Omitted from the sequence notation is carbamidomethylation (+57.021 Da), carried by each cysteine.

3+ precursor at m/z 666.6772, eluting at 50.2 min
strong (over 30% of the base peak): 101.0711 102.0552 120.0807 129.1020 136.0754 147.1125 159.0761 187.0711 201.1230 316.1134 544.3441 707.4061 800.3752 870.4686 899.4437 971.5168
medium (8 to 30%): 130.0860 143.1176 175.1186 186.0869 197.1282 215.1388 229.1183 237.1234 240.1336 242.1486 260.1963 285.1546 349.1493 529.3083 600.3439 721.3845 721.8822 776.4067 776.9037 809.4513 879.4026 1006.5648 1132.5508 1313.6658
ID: DAEIQKDVQTYYGQVLK, near certain, 99%
PTMs: none | Molecular formula: C89H140N22O30 | Mass error: -0.4 ppm | Matched intensity: 75% | Backbone bonds with an ion: 12 of 16 | From protein: Arsenite methyltransferase (AS3MT, Q9HBK9) | Organism: Homo sapiens | Order not fixed by the main ion series: D1-A2, I4-Q5, G13-V15
Marked peaks:
101.0711: immonium Q
102.0552: immonium E
129.1020: y1-H2O
130.0860: y1-NH3
136.0754: immonium Y
147.1125: y1
159.0761: a2
186.0869: GQ internal
187.0711: b2
242.1486: IQ internal
260.1963: y2
285.1546: GQV internal
316.1134: b3
349.1493: YGQ internal
544.3441: y5
707.4061: y6
721.3845: y12 2+
721.8822: y12 2+ M+1
776.4067: y13-H2O 2+
776.9037: y13-NH3 2+
800.3752: b7
870.4686: y7
899.4437: b8
971.5168: y8
1313.6658: y11

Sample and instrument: The sample originates from Homo sapiens. Conditions of this sample: material: right atrium biopsy; clinical group: mitral valve regurgitation; fraction: 3. The proteins had been digested by trypsin. Fragment spectra were generated by HCD and measured on Q Exactive.